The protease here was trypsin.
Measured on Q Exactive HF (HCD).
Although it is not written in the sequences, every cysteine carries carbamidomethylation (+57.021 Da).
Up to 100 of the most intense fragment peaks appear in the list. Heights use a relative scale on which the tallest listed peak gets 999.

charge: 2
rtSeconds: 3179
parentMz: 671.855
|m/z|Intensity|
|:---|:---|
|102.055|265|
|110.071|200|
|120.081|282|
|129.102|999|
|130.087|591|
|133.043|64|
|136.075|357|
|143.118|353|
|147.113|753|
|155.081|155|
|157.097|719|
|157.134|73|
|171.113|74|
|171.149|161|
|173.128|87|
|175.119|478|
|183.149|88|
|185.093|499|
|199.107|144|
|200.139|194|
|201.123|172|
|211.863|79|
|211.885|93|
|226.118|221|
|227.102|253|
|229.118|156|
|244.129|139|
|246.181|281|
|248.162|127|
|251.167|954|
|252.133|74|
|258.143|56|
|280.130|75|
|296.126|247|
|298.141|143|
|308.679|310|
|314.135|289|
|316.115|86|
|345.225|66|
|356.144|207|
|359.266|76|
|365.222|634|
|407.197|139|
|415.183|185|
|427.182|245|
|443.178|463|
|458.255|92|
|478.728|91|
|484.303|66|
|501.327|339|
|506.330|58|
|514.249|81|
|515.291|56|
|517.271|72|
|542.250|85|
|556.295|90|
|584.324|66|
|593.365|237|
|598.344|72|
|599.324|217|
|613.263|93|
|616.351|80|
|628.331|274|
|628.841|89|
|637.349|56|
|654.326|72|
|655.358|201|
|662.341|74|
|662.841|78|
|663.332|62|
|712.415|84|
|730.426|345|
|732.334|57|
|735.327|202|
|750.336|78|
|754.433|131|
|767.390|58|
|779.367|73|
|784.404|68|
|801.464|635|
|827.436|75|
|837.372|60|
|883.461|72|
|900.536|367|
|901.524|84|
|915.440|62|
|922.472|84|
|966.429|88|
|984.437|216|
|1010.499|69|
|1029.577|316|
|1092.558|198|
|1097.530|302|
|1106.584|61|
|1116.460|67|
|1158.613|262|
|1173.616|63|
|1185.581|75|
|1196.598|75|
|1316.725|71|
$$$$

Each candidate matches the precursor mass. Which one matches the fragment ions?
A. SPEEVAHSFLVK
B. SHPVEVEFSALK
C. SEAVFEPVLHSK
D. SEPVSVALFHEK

Candidate A.

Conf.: almost certain
Fragment annotation: 147.113 y_1; 246.181 y_2; 359.266 y_3; 506.330 y_4; 593.365 y_5; 730.426 y_6; 801.464 y_7; 900.536 y_8; 1029.577 y_9; 515.291 y_9^2; 1158.613 y_10; 628.331 y_11^2; 185.093 b_2; 314.135 b_3; 443.178 b_4; 542.250 b_5; 750.336 b_7; 837.372 b_8; 984.437 b_9; 1097.530 b_10; 1196.598 b_11; 129.102 y_1-H2O; 130.087 y_1-NH3; 712.415 y_6-H2O; 296.126 b_3-H2O; 732.334 b_7-H2O; 966.429 b_9-H2O; 157.097 a_2; 415.183 a_4; 514.249 a_5; 662.841 parent-H2O^2; 663.332 parent-NH3^2; 143.118 int VA-CO; 171.113 int VA; 199.107 int PE-CO; 201.123 int EV-CO; 227.102 int PE; 229.118 int EV; 356.144 int PEE; 102.055 immonium E; 110.071 immonium H; 120.081 immonium F